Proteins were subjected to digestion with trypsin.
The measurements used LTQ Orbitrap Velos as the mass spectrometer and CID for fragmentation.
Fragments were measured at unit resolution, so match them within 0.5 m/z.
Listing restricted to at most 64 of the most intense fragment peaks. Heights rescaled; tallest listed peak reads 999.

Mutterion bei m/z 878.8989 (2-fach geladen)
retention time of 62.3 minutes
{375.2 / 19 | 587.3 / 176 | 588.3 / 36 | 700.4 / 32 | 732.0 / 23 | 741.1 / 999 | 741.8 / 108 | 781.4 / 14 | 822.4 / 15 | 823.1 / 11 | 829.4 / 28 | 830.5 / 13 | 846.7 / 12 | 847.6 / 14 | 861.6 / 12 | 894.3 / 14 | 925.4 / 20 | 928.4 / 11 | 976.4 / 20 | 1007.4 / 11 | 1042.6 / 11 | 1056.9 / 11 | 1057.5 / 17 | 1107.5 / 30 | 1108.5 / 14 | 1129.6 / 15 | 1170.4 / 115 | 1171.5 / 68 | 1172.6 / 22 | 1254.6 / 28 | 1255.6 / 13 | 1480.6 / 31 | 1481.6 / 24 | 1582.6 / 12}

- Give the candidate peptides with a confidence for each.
  LYPEFMM[+15.9949]ELPDAER (98%)

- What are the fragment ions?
  375.2 (y_3 +AER) | 587.3 (y_5 +PD) | 700.4 (y_6 +L) | 829.4 (y_7 +E) | 1107.5 (y_9 +MM[+15.9949]) | 1254.6 (y_10 +F) | 1480.6 (y_12 +PE) | 741.1 (y_12 2+) | 781.4 (b_6) | 928.4 (b_7 +M[+15.9949]) | 1170.4 (b_9 +EL) | 1582.6 (b_13) | 732.0 (y_12-H2O 2+) | 588.3 (y_5 13C) | 830.5 (y_7 13C) | 1108.5 (y_9 13C) | 1171.5 (b_9 13C) | 1255.6 (y_10 13C) | 1481.6 (y_12 13C)